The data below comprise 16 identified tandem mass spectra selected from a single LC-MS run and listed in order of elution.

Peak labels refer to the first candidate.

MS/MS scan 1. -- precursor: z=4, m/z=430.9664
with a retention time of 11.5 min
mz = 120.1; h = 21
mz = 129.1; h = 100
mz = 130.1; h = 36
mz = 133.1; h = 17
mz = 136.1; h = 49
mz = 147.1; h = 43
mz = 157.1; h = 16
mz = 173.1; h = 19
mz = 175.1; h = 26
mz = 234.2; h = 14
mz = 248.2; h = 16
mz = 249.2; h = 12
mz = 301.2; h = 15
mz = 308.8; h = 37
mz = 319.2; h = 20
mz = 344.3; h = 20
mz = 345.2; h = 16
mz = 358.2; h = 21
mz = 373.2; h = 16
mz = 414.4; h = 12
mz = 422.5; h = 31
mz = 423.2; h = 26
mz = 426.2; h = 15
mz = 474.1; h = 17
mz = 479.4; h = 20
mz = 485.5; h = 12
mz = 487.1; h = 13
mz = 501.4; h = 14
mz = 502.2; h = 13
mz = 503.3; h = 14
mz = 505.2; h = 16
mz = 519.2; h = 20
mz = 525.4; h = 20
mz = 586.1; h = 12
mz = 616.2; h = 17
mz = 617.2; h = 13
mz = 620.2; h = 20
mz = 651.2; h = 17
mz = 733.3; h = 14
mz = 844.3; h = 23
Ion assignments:
129.1 y1-H2O
147.1 y1
308.8 b5 2+
422.5 b7 2+
844.3 b7
358.2 b6 2+
479.4 b8 2+
651.2 y5
616.2 b5
474.1 y4-NH3
234.2 y2
Best match: VHHNQVEIIC[+57.0215]QESK
Match probability: 99%
PTMs: carbamidomethylation on C10
Bonds covered: 7 of 13
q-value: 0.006
Neutral mass: 1719.836 Da

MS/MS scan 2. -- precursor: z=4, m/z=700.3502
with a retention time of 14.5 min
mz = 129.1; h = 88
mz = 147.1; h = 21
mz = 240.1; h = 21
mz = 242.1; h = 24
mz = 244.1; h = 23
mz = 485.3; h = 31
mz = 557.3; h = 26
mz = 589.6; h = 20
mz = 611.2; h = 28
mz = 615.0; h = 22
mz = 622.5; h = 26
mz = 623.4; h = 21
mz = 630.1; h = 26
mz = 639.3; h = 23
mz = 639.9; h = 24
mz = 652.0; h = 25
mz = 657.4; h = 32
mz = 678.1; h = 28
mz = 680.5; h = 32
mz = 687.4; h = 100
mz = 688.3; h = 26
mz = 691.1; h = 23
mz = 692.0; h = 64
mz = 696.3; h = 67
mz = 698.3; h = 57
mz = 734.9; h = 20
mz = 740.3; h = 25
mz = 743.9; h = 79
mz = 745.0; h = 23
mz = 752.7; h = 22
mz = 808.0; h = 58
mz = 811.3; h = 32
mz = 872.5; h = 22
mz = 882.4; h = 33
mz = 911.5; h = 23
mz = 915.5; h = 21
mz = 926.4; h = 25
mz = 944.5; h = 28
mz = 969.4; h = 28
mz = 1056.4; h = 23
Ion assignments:
687.4 b12 2+
129.1 b2 2+ or y1-H2O
743.9 b13 2+
808.0 b14 2+
698.3 y6
882.4 y8
811.3 y7
485.3 y9 2+
611.2 y5
969.4 y9
630.1 b6
740.3 b7-H2O
639.9 b17 3+
244.1 y2
1056.4 y10
752.7 y20 3+
915.5 b16 2+
240.1 b2-NH3
147.1 y1
734.9 b13-H2O 2+
Best match: KQAQSSKLDEEELQQSSAISEHTPK
Match probability: 99%
PTMs: none
Bonds covered: 13 of 24
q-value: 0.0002
Neutral mass: 2797.372 Da

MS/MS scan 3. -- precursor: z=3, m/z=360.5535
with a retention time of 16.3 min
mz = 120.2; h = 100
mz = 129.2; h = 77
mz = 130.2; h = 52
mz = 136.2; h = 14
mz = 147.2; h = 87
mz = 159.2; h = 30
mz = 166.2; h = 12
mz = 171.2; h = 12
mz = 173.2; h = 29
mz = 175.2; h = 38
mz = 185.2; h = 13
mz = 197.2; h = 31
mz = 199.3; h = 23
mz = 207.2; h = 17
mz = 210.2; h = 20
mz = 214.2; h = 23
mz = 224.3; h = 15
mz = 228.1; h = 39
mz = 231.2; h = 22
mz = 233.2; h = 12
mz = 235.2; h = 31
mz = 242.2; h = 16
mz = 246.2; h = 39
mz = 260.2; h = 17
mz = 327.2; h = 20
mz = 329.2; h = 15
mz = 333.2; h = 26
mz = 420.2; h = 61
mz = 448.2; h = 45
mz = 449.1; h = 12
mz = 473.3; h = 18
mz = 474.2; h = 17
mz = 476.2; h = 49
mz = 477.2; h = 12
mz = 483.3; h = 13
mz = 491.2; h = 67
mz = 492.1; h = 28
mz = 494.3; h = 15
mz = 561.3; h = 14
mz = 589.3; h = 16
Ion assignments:
120.2 Imm-F
147.2 y1
491.2 y5
420.2 y4
476.2 b4 or y9 2+
246.2 y2
228.1 y2-H2O
492.1 y5 iso1
333.2 y3
214.2 a2
242.2 b2
589.3 b5
329.2 b3
Best match: KISFLASSVK
Match probability: 99%
PTMs: none
Bonds covered: 7 of 9
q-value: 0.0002
Neutral mass: 1078.639 Da

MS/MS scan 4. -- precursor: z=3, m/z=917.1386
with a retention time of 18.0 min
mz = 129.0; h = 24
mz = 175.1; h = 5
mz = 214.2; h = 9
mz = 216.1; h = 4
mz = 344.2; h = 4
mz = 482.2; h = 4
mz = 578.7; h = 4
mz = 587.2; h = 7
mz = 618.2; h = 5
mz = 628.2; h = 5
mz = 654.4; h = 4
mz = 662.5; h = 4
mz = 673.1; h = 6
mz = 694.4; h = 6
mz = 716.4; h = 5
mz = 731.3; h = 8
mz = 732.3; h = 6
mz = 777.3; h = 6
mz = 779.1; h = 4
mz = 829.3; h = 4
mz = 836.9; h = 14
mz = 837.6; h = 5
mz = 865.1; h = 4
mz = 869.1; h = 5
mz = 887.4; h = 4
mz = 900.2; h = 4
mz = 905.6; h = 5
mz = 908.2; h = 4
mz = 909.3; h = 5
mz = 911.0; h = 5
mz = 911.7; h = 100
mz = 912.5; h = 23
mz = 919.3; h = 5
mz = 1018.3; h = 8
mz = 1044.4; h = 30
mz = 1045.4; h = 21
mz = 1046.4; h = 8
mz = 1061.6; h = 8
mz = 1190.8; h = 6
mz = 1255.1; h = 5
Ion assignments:
1044.4 y9
1045.4 y9 iso1
836.9 y22 3+
214.2 a2
1061.6 y19 2+
1018.3 y18 2+
731.3 y6
694.4 y12 2+
1190.8 y21 2+
716.4 b13-H2O 2+
175.1 y1
628.2 b5
829.3 y7-NH3
482.2 b4-NH3
Best match: QIKEESGSYVQISQKPTDVSLQER
Match probability: 90%
PTMs: none
Bonds covered: 8 of 23
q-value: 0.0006
Neutral mass: 2748.394 Da

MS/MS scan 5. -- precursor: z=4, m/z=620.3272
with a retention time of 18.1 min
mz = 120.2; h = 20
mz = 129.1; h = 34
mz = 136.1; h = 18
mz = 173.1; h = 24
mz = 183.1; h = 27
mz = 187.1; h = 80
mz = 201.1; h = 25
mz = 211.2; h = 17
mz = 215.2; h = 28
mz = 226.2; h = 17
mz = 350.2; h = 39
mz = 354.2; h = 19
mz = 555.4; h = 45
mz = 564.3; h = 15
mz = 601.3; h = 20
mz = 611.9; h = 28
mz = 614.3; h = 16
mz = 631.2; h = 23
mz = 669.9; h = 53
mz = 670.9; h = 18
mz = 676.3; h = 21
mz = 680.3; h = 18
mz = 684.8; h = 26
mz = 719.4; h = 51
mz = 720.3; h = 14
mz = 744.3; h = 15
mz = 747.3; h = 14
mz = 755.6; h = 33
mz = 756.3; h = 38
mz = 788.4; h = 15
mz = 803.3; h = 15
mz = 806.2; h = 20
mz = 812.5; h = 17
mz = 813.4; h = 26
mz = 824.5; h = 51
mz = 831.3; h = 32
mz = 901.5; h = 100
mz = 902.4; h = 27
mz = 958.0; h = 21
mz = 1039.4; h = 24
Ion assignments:
901.5 b18-H2O 2+
669.9 y14 2+
824.5 y17 2+
719.4 y15 2+
555.4 y11 2+
756.3 y8
831.3 b8
813.4 b8-H2O
631.2 b6
676.3 b14-H2O 2+
136.1 b3 2+
614.3 b6-NH3
744.3 b7
803.3 a8
Best match: GRGDMNLSPIVGATPQKPTGTAPGR
Match probability: 90%
PTMs: none
Bonds covered: 8 of 24
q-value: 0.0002
Neutral mass: 2477.280 Da

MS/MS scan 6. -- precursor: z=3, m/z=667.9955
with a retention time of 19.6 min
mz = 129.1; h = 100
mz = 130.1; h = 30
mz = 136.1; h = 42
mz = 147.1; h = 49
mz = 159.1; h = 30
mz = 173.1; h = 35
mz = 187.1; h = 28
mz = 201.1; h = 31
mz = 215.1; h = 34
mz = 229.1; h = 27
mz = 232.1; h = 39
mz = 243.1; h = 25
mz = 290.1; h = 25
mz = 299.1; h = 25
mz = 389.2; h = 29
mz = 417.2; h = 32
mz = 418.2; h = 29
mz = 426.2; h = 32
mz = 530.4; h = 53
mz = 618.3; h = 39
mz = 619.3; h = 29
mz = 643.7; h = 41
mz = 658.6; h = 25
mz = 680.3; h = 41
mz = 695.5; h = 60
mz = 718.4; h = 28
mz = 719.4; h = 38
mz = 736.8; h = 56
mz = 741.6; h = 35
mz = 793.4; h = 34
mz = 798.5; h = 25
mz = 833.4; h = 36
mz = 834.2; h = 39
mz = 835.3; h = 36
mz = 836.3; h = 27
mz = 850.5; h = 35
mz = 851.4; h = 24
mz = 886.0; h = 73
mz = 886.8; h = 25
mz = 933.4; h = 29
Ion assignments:
129.1 y1-H2O
886.0 y15 2+
736.8 y12 2+
530.4 b5 or y8 2+
147.1 y1
680.3 y11 2+
232.1 b2
850.5 y14 2+
793.4 y13 2+
417.2 b4
389.2 a4
Best match: AC[+57.0215]ANLISLVHETEEC[+57.0215]KK
Match probability: 90%
PTMs: carbamidomethylation on C2 and carbamidomethylation on C15
Bonds covered: 6 of 16
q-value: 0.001
Neutral mass: 2000.965 Da

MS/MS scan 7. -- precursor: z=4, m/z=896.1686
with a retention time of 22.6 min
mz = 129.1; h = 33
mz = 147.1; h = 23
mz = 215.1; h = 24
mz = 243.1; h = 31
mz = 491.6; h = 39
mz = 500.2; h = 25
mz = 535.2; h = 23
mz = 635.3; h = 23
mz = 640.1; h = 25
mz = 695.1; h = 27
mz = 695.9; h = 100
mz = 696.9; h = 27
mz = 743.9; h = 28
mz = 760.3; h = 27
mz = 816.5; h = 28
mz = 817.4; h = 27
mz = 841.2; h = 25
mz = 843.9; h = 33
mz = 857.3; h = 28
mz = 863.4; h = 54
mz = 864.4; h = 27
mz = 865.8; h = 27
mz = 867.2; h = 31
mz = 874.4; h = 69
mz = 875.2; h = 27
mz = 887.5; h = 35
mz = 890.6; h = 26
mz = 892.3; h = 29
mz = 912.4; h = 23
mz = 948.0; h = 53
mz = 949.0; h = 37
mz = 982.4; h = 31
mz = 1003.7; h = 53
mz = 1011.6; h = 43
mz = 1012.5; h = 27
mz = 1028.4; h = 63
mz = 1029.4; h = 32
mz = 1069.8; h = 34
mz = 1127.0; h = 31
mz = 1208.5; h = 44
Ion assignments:
695.9 y11 2+
874.4 y14 2+
1028.4 b9 or y26 3+
948.0 y15 2+
1069.8 y17 2+
129.1 y1-H2O
243.1 b2
1127.0 y18 2+
760.3 y12 2+
890.6 y7-NH3
500.2 b4
215.1 a2
147.1 y1
912.4 b8-NH3
535.2 y4
Best match: LEQEKEGDVTSNNDQFDLEPEEQRTDFLQK
Match probability: 90%
PTMs: none
Bonds covered: 10 of 29
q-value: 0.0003
Neutral mass: 3580.645 Da

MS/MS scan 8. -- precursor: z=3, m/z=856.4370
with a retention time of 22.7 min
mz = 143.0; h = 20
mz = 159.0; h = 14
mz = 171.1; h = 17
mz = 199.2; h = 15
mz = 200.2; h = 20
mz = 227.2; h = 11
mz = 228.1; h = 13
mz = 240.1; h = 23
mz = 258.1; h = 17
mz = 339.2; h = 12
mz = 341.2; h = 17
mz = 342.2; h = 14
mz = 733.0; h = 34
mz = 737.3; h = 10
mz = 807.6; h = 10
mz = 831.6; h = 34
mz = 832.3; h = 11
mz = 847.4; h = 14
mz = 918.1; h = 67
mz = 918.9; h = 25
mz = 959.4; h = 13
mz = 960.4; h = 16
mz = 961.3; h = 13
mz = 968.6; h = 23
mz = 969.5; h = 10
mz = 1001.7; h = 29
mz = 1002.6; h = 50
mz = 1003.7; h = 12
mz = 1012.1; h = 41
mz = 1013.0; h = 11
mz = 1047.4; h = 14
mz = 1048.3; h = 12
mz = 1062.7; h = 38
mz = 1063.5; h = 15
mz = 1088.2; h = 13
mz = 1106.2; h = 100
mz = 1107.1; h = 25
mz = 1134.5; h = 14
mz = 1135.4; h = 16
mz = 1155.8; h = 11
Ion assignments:
1106.2 y19 2+
918.1 y15 2+
1012.1 y17 2+
1062.7 y18 2+
831.6 y22-H2O 3+
733.0 y11 2+
240.1 b3-H2O
968.6 y16 2+
143.0 a2
258.1 b3
171.1 b2
339.2 b4-H2O
1155.8 y20 2+
Best match: GISVSTSTPSADQVLNHLEHYRR
Match probability: 90%
PTMs: none
Bonds covered: 8 of 22
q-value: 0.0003
Neutral mass: 2566.289 Da

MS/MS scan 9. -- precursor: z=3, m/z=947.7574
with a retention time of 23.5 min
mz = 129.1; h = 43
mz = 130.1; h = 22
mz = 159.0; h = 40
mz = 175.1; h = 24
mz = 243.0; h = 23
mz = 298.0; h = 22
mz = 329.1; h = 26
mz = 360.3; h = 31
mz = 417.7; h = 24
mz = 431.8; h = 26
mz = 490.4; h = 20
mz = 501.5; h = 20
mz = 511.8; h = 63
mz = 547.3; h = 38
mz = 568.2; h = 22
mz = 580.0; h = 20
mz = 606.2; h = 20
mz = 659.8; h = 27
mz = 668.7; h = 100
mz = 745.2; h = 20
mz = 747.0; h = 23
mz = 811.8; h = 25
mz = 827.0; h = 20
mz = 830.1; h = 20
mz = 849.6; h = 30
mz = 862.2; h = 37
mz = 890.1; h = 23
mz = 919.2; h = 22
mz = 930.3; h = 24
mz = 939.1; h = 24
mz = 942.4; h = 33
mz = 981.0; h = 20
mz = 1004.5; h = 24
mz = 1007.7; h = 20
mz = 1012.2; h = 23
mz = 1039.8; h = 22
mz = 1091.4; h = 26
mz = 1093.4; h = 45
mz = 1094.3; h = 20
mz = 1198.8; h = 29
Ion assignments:
668.7 b13 2+
511.8 b10 2+
1093.4 b11
129.1 y1-H2O
159.0 Imm-W
547.3 b11 2+
862.2 b9
360.3 y3
849.6 y24 3+
659.8 b13-H2O 2+
431.8 b9 2+
1091.4 y10
811.8 b16 2+
930.3 y8-NH3
939.1 b19-H2O 2+
1004.5 y9
1012.2 b20 2+
919.2 b18 2+
1039.8 y19 2+
1094.3 b11 iso1
606.2 y5
745.2 b8-H2O
Best match: HASHTGDGVC[+57.0215]AWGIDGESGEIVDMNVK
Match probability: 90%
PTMs: carbamidomethylation on C10
Bonds covered: 12 of 26
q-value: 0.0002
Neutral mass: 2840.250 Da

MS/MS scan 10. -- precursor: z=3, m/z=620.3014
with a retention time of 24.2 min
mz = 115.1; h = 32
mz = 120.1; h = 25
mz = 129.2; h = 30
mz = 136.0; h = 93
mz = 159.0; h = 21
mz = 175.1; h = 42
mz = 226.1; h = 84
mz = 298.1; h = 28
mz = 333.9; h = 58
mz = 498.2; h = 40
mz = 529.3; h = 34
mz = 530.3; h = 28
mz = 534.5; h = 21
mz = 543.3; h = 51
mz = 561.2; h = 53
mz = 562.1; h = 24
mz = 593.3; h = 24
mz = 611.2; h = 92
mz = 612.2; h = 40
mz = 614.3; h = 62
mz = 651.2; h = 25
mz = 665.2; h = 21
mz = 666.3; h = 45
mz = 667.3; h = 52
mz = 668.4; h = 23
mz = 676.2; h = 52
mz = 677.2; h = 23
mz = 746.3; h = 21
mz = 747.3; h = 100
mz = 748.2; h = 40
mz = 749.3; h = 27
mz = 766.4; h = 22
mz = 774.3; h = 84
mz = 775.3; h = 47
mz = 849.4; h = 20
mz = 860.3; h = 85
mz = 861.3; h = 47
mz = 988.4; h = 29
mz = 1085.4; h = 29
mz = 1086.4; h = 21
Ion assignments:
747.3 y6
136.0 Imm-Y
611.2 b5
860.3 y7
774.3 b6
614.3 precursor-H2O 3+
561.2 y4
676.2 y5
543.3 y9 2+
775.3 b6 iso1
175.1 y1
612.2 b5 iso1
748.2 y6 iso1
498.2 b4
988.4 y8
1085.4 y9
298.1 b2
562.1 y4 iso1
677.2 y5 iso1
1086.4 y9 iso1
159.0 Imm-W
746.3 a6
Best match: HC[+57.0215]TVIYPQLADAWER
Match probability: 99%
PTMs: carbamidomethylation on C2
Bonds covered: 10 of 14
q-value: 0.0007
Neutral mass: 1857.882 Da

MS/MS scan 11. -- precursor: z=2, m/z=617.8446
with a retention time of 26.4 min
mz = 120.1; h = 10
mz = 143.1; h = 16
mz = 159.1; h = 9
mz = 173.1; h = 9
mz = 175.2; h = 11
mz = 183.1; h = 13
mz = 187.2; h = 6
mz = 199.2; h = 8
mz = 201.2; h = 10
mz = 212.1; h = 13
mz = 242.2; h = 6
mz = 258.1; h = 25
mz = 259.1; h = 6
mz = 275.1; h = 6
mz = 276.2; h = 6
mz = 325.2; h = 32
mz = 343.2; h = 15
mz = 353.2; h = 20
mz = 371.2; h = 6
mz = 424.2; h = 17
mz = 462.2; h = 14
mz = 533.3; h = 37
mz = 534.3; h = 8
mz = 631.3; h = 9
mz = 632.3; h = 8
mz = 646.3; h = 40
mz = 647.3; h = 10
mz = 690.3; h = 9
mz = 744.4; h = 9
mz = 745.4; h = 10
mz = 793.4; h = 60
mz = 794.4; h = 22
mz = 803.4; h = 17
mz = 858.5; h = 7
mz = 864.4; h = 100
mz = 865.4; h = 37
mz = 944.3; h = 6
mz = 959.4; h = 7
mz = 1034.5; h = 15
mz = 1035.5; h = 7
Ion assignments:
864.4 y8
793.4 y7
646.3 y6
865.4 y8 iso1
533.3 y5
258.1 b3
794.4 y7 iso1
353.2 b4-H2O
424.2 b5-H2O
1034.5 y10
343.2 a4
462.2 y4
183.1 b2-H2O
175.2 y1
745.4 a8
647.3 y6 iso1
201.2 b2
120.1 Imm-F
173.1 a2
534.3 y5 iso1
1035.5 y10 iso1
276.2 y2
371.2 b4
Best match: EAGIAFIASVTR
Match probability: 99%
PTMs: none
Bonds covered: 9 of 11
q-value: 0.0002
Neutral mass: 1233.675 Da

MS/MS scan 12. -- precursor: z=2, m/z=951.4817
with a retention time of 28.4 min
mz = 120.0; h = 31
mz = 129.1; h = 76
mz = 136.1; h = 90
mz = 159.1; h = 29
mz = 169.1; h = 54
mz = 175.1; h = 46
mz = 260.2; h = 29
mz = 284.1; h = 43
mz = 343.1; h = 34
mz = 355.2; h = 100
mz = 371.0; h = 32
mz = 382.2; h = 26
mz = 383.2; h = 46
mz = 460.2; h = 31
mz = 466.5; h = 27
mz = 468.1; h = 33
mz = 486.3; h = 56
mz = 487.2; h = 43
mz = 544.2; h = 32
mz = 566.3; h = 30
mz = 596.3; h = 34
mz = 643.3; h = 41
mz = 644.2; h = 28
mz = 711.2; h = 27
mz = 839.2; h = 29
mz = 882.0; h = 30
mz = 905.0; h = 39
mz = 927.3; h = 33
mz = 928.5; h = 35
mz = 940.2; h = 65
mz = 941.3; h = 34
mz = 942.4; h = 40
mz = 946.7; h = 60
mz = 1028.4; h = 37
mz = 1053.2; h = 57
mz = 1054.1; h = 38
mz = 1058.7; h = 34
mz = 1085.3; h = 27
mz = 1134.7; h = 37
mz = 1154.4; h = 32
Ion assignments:
486.3 b5
169.1 a2
175.1 y1
284.1 b3
643.3 y6
942.4 precursor-H2O 2+
1028.4 y10
468.1 b5-H2O
927.3 y9
544.2 y5
839.2 y8-NH3
Best match: PVSMAVC[+57.0215]ETANVVNAALR
Match probability: 90%
PTMs: carbamidomethylation on C7
Bonds covered: 7 of 17
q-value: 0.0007
Neutral mass: 1900.949 Da

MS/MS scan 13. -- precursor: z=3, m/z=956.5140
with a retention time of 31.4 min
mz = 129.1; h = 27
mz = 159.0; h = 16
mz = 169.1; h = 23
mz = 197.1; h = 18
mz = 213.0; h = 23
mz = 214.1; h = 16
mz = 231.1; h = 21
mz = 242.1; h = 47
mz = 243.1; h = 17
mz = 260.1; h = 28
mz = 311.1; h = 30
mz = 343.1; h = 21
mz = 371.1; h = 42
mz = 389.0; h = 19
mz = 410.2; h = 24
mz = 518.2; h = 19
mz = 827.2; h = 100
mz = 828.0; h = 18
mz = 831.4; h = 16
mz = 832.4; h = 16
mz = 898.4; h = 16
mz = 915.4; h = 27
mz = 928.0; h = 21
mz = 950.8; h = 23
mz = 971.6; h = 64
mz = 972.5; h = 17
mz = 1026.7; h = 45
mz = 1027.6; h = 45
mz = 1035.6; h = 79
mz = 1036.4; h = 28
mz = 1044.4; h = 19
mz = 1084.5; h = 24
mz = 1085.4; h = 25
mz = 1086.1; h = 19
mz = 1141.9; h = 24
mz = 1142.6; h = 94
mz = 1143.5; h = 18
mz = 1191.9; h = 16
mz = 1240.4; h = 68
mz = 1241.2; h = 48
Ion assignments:
827.2 y23 3+
1035.6 y19 2+
1240.4 y23 2+
971.6 y18 2+
242.1 b3-H2O
1026.7 y19-H2O 2+ or y9-H2O
371.1 b4-H2O
260.1 b3
915.4 y8
129.1 y1-H2O
1085.4 y20 2+
950.8 precursor-H2O 3+
928.0 y17 2+
518.2 y4
389.0 b4
1044.4 y9
1191.9 y22 2+
159.0 b2
Best match: SATEPVNVQSGSNLVIKVEGVLQHFSK
Match probability: 99%
PTMs: none
Bonds covered: 11 of 26
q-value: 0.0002
Neutral mass: 2866.520 Da

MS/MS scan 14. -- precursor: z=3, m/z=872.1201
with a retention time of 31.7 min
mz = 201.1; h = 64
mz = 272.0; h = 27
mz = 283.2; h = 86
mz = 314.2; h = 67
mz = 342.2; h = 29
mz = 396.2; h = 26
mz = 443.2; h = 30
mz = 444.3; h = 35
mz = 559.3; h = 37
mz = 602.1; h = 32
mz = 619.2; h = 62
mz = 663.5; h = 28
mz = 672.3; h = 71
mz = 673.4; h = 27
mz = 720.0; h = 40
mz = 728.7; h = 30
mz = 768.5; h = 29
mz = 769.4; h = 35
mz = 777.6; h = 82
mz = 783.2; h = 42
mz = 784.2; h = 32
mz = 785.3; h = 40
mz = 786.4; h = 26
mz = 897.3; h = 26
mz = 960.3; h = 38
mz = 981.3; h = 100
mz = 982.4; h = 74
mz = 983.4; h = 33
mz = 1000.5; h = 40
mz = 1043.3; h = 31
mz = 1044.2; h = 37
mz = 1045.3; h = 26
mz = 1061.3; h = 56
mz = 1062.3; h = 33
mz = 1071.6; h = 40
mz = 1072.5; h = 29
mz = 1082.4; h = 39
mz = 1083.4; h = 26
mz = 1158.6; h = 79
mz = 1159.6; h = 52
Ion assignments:
777.6 y15 2+
1158.6 y11
672.3 y6
619.2 b7
1061.3 b11
1159.6 y11 iso1
1000.5 y9
785.3 y7
1071.6 y10
1082.4 y21 2+
960.3 b10
559.3 y5
444.3 y4
1062.3 b11 iso1
602.1 b7-NH3
728.7 b15 2+ or y14 2+
768.5 y15-H2O 2+ or y7-NH3
1072.5 y10 iso1
663.5 b14-H2O 2+
673.4 y6 iso1
786.4 y7 iso1
Best match: QAHGGPAPEDTPGQLSAQSLIDAIIK
Match probability: 90%
PTMs: none
Bonds covered: 11 of 25
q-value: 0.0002
Neutral mass: 2613.338 Da

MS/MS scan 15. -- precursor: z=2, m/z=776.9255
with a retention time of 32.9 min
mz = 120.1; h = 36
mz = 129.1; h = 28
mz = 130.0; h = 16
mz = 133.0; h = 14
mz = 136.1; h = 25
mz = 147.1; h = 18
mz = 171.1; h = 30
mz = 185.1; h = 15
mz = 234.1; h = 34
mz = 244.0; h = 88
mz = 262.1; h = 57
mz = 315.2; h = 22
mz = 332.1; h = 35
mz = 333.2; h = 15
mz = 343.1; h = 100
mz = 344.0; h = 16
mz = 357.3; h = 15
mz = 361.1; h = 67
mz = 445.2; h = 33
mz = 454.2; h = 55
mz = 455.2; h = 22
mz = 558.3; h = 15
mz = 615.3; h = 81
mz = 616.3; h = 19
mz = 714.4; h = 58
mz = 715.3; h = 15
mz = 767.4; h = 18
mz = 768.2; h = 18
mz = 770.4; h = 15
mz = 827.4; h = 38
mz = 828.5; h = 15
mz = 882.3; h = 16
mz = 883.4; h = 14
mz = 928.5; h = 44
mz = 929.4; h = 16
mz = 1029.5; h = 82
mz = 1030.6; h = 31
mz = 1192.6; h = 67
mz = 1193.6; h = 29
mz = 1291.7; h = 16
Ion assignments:
343.1 b3-H2O
244.0 b2-H2O
1029.5 y10
615.3 y6
1192.6 y11
361.1 b3
714.4 y7
262.1 b2
928.5 y9
827.4 y8
332.1 y3
234.1 a2
445.2 y4
1030.6 y10 iso1
1193.6 y11 iso1
136.1 Imm-Y
315.2 y3-NH3
616.3 y6 iso1
147.1 y1
1291.7 y12
929.4 y9 iso1
715.3 y7 iso1
828.5 y8 iso1
558.3 y5
133.0 a1
Best match: C[+57.0215]TVYTTLVGLLNAK
Match probability: 99%
PTMs: carbamidomethylation on C1
Bonds covered: 11 of 13
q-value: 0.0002
Neutral mass: 1551.836 Da

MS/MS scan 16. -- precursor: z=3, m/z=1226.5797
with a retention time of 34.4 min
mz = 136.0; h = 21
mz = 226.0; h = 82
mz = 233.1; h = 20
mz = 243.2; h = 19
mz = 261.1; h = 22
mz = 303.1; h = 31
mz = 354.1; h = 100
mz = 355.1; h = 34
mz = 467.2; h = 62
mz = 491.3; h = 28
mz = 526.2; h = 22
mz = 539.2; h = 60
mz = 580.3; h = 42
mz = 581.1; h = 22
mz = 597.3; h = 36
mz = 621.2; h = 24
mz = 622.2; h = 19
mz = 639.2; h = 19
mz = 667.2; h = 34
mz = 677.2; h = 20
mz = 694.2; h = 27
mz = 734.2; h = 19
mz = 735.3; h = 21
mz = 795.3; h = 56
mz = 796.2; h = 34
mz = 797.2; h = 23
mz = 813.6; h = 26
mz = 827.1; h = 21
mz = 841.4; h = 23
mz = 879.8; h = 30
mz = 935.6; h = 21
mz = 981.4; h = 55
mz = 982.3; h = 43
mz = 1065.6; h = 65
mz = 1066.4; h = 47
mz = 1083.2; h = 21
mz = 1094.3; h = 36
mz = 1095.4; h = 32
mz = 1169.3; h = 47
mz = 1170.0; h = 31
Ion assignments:
1065.6 y17 2+
539.2 y4
795.3 y6
981.4 y7
1169.3 y28 3+
982.3 y7 iso1
597.3 y9 2+
1094.3 y26 3+ or y8
796.2 y6 iso1
667.2 y5
303.1 y2
491.3 y7 2+
813.6 y13 2+
621.2 b6-H2O
526.2 b5
735.3 b7-NH3
935.6 y15 2+
136.0 Imm-Y
734.2 b7-H2O
639.2 b6
Best match: ATPQQLLNFEEYNPYLMDDSDVLWQQHVQR
Match probability: 90%
PTMs: none
Bonds covered: 12 of 29
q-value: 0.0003
Neutral mass: 3676.717 Da

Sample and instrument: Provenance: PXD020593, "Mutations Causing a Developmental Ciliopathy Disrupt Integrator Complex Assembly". Species in the dataset: Drosophila melanogaster and Homo sapiens. Enzyme used for proteolysis: trypsin. Data acquired on Orbitrap Fusion. The fragment scans are low resolution (about ±0.5 m/z).